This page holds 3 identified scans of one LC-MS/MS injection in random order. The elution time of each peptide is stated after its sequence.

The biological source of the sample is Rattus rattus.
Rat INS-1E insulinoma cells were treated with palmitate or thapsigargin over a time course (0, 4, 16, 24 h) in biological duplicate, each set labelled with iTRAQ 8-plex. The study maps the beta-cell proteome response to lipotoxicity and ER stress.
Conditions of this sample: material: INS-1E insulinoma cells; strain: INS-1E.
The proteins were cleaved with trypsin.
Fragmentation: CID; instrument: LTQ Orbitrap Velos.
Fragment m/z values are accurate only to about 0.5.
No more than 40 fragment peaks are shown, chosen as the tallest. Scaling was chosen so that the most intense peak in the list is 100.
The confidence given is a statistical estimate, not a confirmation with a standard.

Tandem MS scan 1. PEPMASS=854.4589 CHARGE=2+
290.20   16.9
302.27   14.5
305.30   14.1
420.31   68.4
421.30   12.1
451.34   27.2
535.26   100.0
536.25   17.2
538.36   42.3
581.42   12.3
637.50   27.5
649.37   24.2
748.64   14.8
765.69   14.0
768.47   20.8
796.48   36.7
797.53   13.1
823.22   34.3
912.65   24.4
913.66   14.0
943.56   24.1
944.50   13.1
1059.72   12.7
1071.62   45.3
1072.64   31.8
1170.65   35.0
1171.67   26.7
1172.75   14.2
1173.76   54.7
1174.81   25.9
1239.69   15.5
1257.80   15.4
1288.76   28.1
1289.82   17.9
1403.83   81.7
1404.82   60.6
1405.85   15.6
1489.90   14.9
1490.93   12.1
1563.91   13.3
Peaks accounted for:
420.31  b1+
421.30  b1+ M+1
451.34  y1+
535.26  b2+
536.25  b2+ M+1
538.36  y2+
637.50  y3+
649.37  b3+
765.69  y4+
768.47  a4+
796.48  b4+
797.53  b4+ M+1
912.65  y5+
913.66  y5+ M+1
943.56  b5+
944.50  b5+ M+1
1059.72  y6+
1071.62  b6+
1072.64  b6+ M+1
1170.65  b7+
1171.67  b7+ M+1
1173.76  y7+
1174.81  y7+ M+1
1239.69  b8-H2O+
1257.80  b8+
1288.76  y8+
1289.82  y8+ M+1
Peptide: [+304.2054]-DDNFFQVSK[+304.2054]
ID confidence: secure, 99%
tR = 44.9 min

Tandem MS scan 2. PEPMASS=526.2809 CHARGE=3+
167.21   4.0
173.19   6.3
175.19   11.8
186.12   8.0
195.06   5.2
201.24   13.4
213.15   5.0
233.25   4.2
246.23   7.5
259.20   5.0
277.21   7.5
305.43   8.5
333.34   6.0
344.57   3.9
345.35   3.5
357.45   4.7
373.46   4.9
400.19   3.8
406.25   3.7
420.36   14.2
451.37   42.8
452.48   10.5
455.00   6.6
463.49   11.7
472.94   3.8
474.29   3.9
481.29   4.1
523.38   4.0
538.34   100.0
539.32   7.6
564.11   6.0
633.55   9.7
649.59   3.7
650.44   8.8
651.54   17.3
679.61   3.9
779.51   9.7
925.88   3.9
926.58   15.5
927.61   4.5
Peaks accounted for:
420.36  b1+
451.37  y1+
452.48  y1+ M+1
538.34  y2+
539.32  y2+ M+1
564.11  b7++
633.55  y3-H2O+
650.44  b3+
651.54  y3+
779.51  b4+
926.58  b5+
Peptide: [+304.2054]-DTEEM[+15.9949]LSK[+304.2054]
ID confidence: secure, 99%
tR = 19.1 min

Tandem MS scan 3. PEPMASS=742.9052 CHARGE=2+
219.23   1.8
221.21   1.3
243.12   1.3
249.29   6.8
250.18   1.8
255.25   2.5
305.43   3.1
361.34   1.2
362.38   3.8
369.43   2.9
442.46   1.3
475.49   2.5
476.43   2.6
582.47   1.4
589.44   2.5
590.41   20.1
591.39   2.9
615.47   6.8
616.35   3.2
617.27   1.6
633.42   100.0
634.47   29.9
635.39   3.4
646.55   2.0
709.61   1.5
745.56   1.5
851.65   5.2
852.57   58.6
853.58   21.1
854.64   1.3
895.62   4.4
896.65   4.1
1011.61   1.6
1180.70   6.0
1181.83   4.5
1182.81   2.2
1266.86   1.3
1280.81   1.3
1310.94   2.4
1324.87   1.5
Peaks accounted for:
305.43  y2-NH3+
362.38  b1+
475.49  b2+
590.41  b3+
591.39  b3+ M+1
615.47  y5-H2O+
616.35  y5-H2O+ M+1
633.42  y5+
634.47  y5+ M+1
852.57  b5+
853.58  b5+ M+1
895.62  y7+
1310.94  b9+
Peptide: [+304.2054]-GLDFDPLTFR
ID confidence: secure, 99%
tR = 56.9 min